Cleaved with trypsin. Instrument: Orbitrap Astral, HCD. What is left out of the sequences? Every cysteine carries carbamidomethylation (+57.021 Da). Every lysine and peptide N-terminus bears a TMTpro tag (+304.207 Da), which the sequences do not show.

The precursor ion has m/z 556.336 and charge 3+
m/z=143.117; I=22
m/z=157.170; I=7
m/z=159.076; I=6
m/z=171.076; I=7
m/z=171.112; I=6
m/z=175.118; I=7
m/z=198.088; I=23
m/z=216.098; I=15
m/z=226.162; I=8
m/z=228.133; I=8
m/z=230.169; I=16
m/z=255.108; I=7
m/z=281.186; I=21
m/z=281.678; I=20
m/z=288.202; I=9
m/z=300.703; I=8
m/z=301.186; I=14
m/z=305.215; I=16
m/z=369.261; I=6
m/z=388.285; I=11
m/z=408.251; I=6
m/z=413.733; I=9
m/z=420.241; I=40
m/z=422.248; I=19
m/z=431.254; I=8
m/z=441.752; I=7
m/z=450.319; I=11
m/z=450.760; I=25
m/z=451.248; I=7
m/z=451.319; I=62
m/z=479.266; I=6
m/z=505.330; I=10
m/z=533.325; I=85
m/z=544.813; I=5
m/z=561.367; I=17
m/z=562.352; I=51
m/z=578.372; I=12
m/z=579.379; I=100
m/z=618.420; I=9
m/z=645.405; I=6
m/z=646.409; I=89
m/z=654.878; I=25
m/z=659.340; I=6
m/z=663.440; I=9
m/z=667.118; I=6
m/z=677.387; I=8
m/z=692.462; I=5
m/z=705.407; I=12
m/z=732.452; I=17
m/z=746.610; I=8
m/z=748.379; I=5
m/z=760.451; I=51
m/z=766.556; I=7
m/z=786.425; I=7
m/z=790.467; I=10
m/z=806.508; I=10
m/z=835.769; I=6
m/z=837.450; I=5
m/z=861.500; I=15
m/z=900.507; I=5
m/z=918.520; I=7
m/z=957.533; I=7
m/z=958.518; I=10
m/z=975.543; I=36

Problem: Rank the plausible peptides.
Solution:
#1 DLLNTGGIQK [0.99]

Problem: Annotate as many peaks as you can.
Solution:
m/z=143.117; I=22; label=int. GI-CO
m/z=157.170; I=7; label=?
m/z=159.076; I=6; label=int. TG
m/z=171.076; I=7; label=?
m/z=171.112; I=6; label=int. GI
m/z=175.118; I=7; label=?
m/z=198.088; I=23; label=int. NT-H2O
m/z=216.098; I=15; label=int. NT
m/z=226.162; I=8; label=y(1)++
m/z=228.133; I=8; label=int. LN
m/z=230.169; I=16; label=?
m/z=255.108; I=7; label=?
m/z=281.186; I=21; label=?
m/z=281.678; I=20; label=y(2)-NH3++
m/z=288.202; I=9; label=?
m/z=300.703; I=8; label=?
m/z=301.186; I=14; label=?
m/z=305.215; I=16; label=tag ion
m/z=369.261; I=6; label=?
m/z=388.285; I=11; label=?
m/z=408.251; I=6; label=?
m/z=413.733; I=9; label=?
m/z=420.241; I=40; label=b(1)
m/z=422.248; I=19; label=?
m/z=431.254; I=8; label=?
m/z=441.752; I=7; label=?
m/z=450.319; I=11; label=?
m/z=450.760; I=25; label=?
m/z=451.248; I=7; label=?
m/z=451.319; I=62; label=y(1)
m/z=479.266; I=6; label=?
m/z=505.330; I=10; label=a(2)
m/z=533.325; I=85; label=b(2)
m/z=544.813; I=5; label=?
m/z=561.367; I=17; label=y(2)-H2O
m/z=562.352; I=51; label=y(2)-NH3
m/z=578.372; I=12; label=?
m/z=579.379; I=100; label=y(2)
m/z=618.420; I=9; label=a(3)
m/z=645.405; I=6; label=?
m/z=646.409; I=89; label=b(3)
m/z=654.878; I=25; label=?
m/z=659.340; I=6; label=?
m/z=663.440; I=9; label=?
m/z=667.118; I=6; label=?
m/z=677.387; I=8; label=?
m/z=692.462; I=5; label=y(3)
m/z=705.407; I=12; label=?
m/z=732.452; I=17; label=y(4)-NH3
m/z=746.610; I=8; label=?
m/z=748.379; I=5; label=?
m/z=760.451; I=51; label=b(4)
m/z=766.556; I=7; label=?
m/z=786.425; I=7; label=?
m/z=790.467; I=10; label=?
m/z=806.508; I=10; label=y(5)
m/z=835.769; I=6; label=?
m/z=837.450; I=5; label=?
m/z=861.500; I=15; label=b(5)
m/z=900.507; I=5; label=b(6)-H2O
m/z=918.520; I=7; label=b(6)
m/z=957.533; I=7; label=b(7)-H2O
m/z=958.518; I=10; label=b(7)-NH3
m/z=975.543; I=36; label=b(7)

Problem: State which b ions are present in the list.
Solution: b1, b2, b3, b4, b5, b6 and b7.